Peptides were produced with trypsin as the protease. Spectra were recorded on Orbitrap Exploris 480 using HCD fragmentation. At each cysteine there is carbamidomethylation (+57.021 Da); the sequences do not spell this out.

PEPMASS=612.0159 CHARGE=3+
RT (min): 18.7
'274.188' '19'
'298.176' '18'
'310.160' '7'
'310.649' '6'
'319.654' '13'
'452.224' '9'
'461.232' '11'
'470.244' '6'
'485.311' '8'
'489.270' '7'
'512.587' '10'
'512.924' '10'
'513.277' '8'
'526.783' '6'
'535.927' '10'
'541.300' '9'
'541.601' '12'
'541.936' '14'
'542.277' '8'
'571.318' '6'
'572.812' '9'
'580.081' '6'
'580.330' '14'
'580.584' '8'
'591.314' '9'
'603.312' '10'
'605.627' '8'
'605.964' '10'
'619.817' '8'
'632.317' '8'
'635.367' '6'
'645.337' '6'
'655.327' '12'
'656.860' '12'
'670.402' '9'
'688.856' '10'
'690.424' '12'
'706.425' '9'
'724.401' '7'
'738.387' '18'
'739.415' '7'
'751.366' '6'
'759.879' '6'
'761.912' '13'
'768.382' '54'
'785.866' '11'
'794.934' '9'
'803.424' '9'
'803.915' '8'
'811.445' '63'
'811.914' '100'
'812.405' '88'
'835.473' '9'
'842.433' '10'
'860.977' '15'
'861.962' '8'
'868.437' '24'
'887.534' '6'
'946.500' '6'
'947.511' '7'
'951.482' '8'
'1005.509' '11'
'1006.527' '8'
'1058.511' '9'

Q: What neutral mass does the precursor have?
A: 1833.026 Da, found by subtracting 1.00728 from the m/z and multiplying the difference by 3.

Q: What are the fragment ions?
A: 690.424 y6; 947.511 y8; 761.912 y14++; 811.445 y15++; 541.300 y15+++; 860.977 y16++; 887.534 b9; 572.812 b11++; 656.860 b13++; 738.387 b14++; 794.934 b15++; 835.473 b16-H2O++

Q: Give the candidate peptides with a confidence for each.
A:
  LVVARPGGHQEPAYLVK - 0.99